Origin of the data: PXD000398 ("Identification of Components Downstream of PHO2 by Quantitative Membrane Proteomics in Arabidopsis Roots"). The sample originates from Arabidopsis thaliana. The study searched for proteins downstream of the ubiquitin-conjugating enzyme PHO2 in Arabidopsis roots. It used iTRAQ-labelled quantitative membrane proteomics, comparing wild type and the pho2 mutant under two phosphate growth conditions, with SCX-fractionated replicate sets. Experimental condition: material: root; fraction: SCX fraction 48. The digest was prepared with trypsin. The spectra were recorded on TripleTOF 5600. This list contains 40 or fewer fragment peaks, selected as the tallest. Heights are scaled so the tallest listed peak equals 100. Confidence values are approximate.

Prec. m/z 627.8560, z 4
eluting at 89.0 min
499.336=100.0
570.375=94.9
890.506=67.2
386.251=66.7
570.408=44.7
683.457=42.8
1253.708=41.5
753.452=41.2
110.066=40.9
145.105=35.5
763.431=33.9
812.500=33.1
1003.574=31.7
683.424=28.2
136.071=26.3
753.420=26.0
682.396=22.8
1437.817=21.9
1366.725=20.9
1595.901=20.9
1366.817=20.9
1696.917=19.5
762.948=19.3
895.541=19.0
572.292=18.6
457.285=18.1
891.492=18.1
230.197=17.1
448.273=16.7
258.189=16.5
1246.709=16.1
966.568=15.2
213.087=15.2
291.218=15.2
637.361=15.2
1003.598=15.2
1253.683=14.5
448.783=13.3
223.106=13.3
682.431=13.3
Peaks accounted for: 682.396 = y6+, 890.506 = y8+ +HA, 1003.574 = y9+ +L, 1253.683 = y11+ +SY, 1437.817 = y13+ +AL, 1696.917 = y16+ +TAS, 258.189 = b1+ +[iTRAQ4plex]-L, 386.251 = b2+ +Q, 499.336 = b3+ +I, 570.375 = b4+ +A, 683.457 = b5+ +I, 812.500 = b6+ +E, 895.541 = b7-H2O+, 966.568 = b8-H2O+, 230.197 = a1+
Proposed sequence: [iTRAQ4plex]-LQIAIETASALSYLHASGIIHR, 99%
Elemental formula: C110[13C]3H186N31[15N]O32
Calculated monoisotopic mass: 2507.3982 Da
Error: -1.3 ppm
Explained intensity: 50%
Backbone bonds with an ion: 11 of 21
Observed mass: 2507.395 Da